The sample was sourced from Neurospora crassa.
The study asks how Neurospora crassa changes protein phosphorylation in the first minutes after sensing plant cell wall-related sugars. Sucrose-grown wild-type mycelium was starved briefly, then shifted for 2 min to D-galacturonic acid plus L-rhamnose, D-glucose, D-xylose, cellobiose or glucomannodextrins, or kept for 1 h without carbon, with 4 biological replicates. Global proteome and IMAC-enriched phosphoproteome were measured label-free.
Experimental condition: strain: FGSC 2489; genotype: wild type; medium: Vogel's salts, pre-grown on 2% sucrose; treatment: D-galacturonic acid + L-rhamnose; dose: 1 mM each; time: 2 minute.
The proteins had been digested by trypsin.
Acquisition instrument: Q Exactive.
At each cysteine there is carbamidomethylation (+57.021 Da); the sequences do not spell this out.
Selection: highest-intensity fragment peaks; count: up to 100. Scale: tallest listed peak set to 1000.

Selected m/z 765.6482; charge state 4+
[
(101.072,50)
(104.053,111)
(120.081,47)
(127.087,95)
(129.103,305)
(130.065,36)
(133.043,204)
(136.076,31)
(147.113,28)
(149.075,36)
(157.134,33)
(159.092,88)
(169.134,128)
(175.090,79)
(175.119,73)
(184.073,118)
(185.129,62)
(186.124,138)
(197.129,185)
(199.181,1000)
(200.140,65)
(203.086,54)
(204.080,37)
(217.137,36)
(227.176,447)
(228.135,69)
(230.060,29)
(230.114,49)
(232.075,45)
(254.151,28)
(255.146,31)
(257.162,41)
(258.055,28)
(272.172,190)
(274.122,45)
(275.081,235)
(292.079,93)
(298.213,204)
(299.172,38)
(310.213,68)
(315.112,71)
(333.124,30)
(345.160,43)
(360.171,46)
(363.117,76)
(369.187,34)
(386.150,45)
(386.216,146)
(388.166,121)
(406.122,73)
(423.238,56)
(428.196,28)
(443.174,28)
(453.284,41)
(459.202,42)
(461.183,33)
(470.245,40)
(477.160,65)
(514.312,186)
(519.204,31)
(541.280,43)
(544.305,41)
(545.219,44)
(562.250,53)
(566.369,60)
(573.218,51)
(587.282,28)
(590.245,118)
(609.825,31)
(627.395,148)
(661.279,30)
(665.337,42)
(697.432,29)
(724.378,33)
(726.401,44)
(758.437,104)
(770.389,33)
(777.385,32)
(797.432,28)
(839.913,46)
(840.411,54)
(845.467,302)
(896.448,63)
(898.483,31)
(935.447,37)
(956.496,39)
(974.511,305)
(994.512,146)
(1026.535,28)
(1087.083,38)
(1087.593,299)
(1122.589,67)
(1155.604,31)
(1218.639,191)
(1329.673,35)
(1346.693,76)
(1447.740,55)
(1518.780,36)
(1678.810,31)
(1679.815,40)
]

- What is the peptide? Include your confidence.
  IIAMCNIAGKPVICATQMLESMIKNPR (near certain, 99%)

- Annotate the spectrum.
  immonium Q	101.072
immonium M	104.053
immonium C(cam)	133.043
internal-IA-CO	157.134
internal-PV-CO	169.134
internal-AM-CO	175.090
y1	175.119
internal-IA	185.129
internal-GK	186.124
internal-PV	197.129
a2	199.181
internal-NI-CO	200.140
internal-AM	203.086
internal-CA-CO	204.080
b2	227.176
internal-NI	228.135
internal-TQ	230.114
internal-CA	232.075
y2-NH3	255.146
internal-AGK	257.162
y2	272.172
internal-IC	274.122
internal-CN	275.081
internal-MC	292.079
b3	298.213
internal-NIA	299.172
internal-PVI	310.213
internal-CAT-H2O	315.112
internal-CAT	333.124
internal-ICA	345.160
internal-AMC	363.117
y3-NH3	369.187
y3	386.216
internal-CNI	388.166
internal-MCN	406.122
y7(2+)	423.238
internal-IKNP	453.284
internal-CNIA	459.202
internal-CATQ	461.183
internal-PVIC	470.245
internal-AMCN	477.160
y4	514.312
internal-MCNI	519.204
internal-PVICA	541.280
y9(2+)	544.305
y10(2+)	609.825
y5	627.395
y11-NH3(2+)	665.337
y12(2+)	724.378
y6	758.437
y14(2+)	839.913
y14(2+) iso1	840.411
y7	845.467
y15(2+)	896.448
y8-H2O	956.496
y8	974.511
y17(2+)	994.512
y9	1087.593
y20(2+)	1122.589
y10	1218.639
y11-NH3	1329.673
y11	1346.693
y12	1447.740
y13	1518.780
y14	1678.810
y14 iso1	1679.815

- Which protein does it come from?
  Pyruvate kinase (ace-8, Q7RVA8), residues 296 to 322.

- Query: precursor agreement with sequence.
  Theory gives m/z 765.6478; the error is then +0.5 ppm.

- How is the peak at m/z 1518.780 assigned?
  The signal at m/z 1518.780 is annotated y13: the last 13 residues (ATQMLESMIKNPR), charge 1+.